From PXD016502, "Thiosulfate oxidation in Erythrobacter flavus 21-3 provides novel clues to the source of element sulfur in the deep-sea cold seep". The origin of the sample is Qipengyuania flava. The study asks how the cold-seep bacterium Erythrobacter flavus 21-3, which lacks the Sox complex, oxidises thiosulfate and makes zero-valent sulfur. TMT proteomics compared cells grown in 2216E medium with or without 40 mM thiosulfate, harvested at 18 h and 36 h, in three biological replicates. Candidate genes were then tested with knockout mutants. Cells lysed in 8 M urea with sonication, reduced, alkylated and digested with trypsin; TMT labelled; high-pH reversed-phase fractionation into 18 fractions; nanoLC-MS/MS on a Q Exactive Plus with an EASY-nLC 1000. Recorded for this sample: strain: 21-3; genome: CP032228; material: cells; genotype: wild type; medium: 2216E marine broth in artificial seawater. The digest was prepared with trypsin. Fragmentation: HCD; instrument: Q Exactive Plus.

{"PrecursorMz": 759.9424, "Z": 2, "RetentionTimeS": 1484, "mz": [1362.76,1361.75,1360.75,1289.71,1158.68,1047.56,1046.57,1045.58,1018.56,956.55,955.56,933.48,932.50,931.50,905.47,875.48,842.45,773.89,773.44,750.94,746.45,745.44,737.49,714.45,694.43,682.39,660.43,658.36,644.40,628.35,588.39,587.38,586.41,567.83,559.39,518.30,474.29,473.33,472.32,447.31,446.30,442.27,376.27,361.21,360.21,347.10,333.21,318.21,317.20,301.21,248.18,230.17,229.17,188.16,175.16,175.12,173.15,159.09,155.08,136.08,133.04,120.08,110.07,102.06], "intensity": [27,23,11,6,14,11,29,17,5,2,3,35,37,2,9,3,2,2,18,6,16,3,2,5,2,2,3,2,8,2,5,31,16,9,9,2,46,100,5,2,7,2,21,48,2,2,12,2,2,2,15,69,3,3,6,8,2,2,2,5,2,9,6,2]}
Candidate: [TMT6plex]-MLIGEC[Carbamidomethyl]LPK[TMT6plex]
Probability correct: 99%
Share of listed intensity explained: 72%
Bonds covered: 8 of 8
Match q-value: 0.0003
Species: Qipengyuania flava
Measured neutral mass: 1517.870 Da
Stretches of unproven order: none
Assignments: y(1)+ (376.27); y(2)+ (473.33); y(3)+ (586.41); y(4)+ (746.45); y(5)+ (875.48); y(6)+ (932.50); y(7)+ (1045.58); y(8)+ (1158.68); b(1)+ (361.21); b(2)+ (474.29); b(3)+ (587.38); b(4)+ (644.40); b(5)+ (773.44); b(6)+ (933.48); b(7)+ (1046.57); a(1)+ (333.21); a(2)+ (446.30); a(3)+ (559.39); a(7)+ (1018.56); precursor-H2O++ (750.94); internal GEC[Carbamidomethyl] (347.10); Imm-E (102.06); Imm-C(cam) (133.04); tag ion (230.17)